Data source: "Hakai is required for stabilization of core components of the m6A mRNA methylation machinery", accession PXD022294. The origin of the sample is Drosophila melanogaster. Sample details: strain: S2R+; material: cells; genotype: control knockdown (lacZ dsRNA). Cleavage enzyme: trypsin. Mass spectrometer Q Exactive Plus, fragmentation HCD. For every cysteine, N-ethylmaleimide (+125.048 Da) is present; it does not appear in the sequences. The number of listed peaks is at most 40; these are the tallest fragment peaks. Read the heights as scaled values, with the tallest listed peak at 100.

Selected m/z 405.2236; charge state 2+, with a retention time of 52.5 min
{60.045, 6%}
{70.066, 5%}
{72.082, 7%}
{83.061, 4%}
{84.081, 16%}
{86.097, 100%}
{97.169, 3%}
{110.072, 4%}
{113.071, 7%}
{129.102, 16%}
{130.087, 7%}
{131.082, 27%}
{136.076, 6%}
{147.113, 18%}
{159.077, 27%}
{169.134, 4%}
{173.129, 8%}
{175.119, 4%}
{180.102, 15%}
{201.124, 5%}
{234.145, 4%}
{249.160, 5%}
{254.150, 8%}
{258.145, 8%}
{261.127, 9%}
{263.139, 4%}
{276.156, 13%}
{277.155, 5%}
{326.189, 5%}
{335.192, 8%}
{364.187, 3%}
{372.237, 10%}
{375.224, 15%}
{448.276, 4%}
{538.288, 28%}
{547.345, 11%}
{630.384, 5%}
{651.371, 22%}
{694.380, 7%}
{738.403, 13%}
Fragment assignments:
m/z 147.113: y1+ +K
m/z 276.156: y2+ +E
m/z 375.224: y3+ +V
m/z 538.288: y4+ +Y
m/z 651.371: y5+ +L
m/z 326.189: y5++
m/z 738.403: y6+ +S
m/z 159.077: b2+ +AS
m/z 129.102: y1-H2O+
m/z 130.087: y1-NH3+
m/z 258.145: y2-H2O+
m/z 254.150: b3-H2O+
m/z 131.082: a2+
m/z 173.129: int SL-CO
m/z 201.124: int SL
m/z 249.160: int LY-CO
m/z 263.139: int YV
m/z 277.155: int LY
m/z 364.187: int SLY
m/z 60.045: imm(S)
m/z 72.082: imm(V)
m/z 84.081: imm(K-NH3)
m/z 86.097: imm(L/I)
m/z 136.076: imm(Y)
Assignment: ASLYVEK
Confidence in the match: confident
Modifications: none; Theoretical neutral mass: 808.4331 Da; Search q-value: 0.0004; From protein: Eukaryotic translation initiation factor 3 subunit A (eIF3a, Q9VN25); Species: Drosophila melanogaster